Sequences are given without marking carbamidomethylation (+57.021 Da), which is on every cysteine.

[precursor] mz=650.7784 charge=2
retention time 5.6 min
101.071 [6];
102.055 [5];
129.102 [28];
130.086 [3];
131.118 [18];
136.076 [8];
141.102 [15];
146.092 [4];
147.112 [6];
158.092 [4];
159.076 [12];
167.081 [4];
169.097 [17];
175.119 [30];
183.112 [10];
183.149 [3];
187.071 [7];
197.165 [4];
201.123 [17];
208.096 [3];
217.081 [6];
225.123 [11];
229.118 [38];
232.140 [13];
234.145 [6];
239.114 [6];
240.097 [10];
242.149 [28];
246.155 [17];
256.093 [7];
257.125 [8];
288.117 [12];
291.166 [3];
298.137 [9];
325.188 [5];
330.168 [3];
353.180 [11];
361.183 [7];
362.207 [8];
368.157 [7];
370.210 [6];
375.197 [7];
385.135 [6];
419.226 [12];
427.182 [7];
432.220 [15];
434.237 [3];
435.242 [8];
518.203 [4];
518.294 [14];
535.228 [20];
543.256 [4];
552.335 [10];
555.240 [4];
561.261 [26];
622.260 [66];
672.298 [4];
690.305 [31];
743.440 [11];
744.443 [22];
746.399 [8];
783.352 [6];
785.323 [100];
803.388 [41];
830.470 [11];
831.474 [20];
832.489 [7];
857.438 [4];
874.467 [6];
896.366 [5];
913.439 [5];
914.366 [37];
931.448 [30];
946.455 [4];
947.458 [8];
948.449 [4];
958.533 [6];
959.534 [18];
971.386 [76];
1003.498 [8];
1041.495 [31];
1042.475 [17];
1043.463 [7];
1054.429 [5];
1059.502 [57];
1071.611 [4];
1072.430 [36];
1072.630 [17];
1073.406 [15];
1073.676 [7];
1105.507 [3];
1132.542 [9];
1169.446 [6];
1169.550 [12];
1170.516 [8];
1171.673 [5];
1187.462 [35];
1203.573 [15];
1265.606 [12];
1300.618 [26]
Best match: LDTGEYSCEAR
Match probability: 0.99
Monoisotopic mass: 1299.5401 Da
Share of listed intensity explained: 37%
Cleavages seen: 10 of 10
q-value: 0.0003
Measured neutral mass: 1299.542 Da
Peak labels:
- y(6), 785.32
- y(8), 971.39
- y(5), 622.26
- b(2), 229.12
- y(7), 914.37
- y(9), 1072.43
- y(10), 1187.46
- y(1), 175.12
- y(4), 535.23
- y(2), 246.16
- a(2), 201.12
- internal TGE, 288.12
- immonium Y, 136.08
- y(3), 375.20
- y(10)-H2O, 1169.45
- y(9)-H2O, 1054.43
- immonium E, 102.06
- y(1)-NH3, 158.09
- y(4)-NH3, 518.20
- b(3), 330.17

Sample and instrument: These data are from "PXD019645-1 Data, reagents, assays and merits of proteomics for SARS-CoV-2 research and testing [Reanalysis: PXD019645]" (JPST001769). The digest was prepared with trypsin. Which instrument? Orbitrap Fusion Lumos.